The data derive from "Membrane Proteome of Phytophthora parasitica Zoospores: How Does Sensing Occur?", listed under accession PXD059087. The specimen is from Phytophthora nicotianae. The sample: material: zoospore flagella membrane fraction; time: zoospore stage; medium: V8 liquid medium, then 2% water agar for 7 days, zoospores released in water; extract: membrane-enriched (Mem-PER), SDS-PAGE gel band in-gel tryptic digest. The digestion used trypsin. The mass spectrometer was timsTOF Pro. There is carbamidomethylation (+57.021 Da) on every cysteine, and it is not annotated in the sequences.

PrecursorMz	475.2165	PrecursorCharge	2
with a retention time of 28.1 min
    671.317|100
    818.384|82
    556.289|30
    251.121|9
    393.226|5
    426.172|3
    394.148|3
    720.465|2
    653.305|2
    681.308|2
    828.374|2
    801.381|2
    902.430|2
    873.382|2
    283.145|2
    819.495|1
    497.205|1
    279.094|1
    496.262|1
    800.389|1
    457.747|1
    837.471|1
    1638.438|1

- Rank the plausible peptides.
  MFDYFAR, almost certain

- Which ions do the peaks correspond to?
  a2 (251.121), y3 (393.226), b3 (394.148), internal DYFA (497.205), y4 (556.289), y5-H2O (653.305), y5 (671.317), y6 (818.384)

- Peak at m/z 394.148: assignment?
  m/z 394.148: b3, the first 3 residues (MFD), charge 1+.

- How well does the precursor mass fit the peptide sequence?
  By calculation the m/z is 475.2155, which means an error of +2.2 ppm.

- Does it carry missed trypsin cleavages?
  Zero missed sites.